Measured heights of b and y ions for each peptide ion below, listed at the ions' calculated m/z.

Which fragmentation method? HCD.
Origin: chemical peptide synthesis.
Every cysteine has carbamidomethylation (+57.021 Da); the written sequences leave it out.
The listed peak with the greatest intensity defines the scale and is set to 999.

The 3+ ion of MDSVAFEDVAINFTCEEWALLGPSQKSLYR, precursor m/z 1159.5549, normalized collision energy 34
175.119 381 y1
247.075 360 b2
334.107 349 b3
338.182 85 y2
451.266 68 y3
504.212 97 b5
538.298 157 y4
666.393 69 y5
978.537 342 y8
1019.507 123 y17²⁺
1035.558 999 y9
1148.642 340 y10
1206.604 110 y20²⁺
1242.123 108 y21²⁺
1261.726 318 y11
1332.763 247 y12
1413.692 78 y24²⁺
1518.843 190 y13

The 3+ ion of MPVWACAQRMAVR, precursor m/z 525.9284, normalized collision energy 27
175.119 122 y1
229.101 48 b2
328.169 123 b3
476.265 31 y4
496.250 68 y8²⁺
514.248 50 b4
531.768 291 y9²⁺
585.285 21 b5
624.808 999 y10²⁺
674.342 612 y11²⁺
701.333 27 b12²⁺
722.869 909 y12²⁺

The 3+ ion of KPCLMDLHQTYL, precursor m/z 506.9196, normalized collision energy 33
132.102 999 y1
226.155 81 b2
295.165 63 y2
373.172 8 b6²⁺
386.186 42 b3
498.244 305 b8²⁺
499.270 158 b4
562.273 465 b9²⁺
567.287 36 y9²⁺
612.797 399 b10²⁺
630.310 31 b5
694.328 32 b11²⁺
745.337 140 b6
858.421 143 b7
995.480 104 b8

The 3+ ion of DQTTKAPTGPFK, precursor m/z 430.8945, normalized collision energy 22
147.113 26 y1
196.121 4 y3²⁺
224.631 4 y4²⁺
244.093 271 b2
287.645 14 b5²⁺
294.181 10 y2
323.164 11 b6²⁺
323.682 152 y6²⁺
345.140 24 b3
359.200 25 y7²⁺
371.690 8 b7²⁺
391.234 26 y3
422.214 9 b8²⁺
423.248 75 y8²⁺
446.188 5 b4
448.255 82 y4
473.771 145 y9²⁺
524.295 999 y10²⁺
549.303 73 y5
572.785 5 b11²⁺
574.283 19 b5
588.325 14 y11²⁺
645.320 50 b6
646.356 161 y6
717.393 81 y7
845.488 26 y8

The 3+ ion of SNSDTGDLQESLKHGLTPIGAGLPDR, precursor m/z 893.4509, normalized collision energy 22
175.119 235 y1
202.082 417 b2
289.114 168 b3
387.199 82 y3
404.141 255 b4
448.253 285 y9²⁺
498.777 69 y10²⁺
505.189 252 b5
652.359 248 y13²⁺
677.237 121 b7
685.363 233 y7
716.407 113 y14²⁺
756.850 103 b14²⁺
785.361 108 b15²⁺
790.321 90 b8
816.465 188 y16²⁺
841.903 342 b16²⁺
880.986 231 y17²⁺
892.427 878 b17²⁺
895.500 999 y9
945.016 265 y18²⁺
996.547 365 y10
1001.558 295 y19²⁺
1059.071 140 y20²⁺
1087.582 663 y21²⁺
1138.106 358 y22²⁺
1166.653 143 y12
1195.619 229 y23²⁺
1239.135 348 y24²⁺
1252.617 190 b25²⁺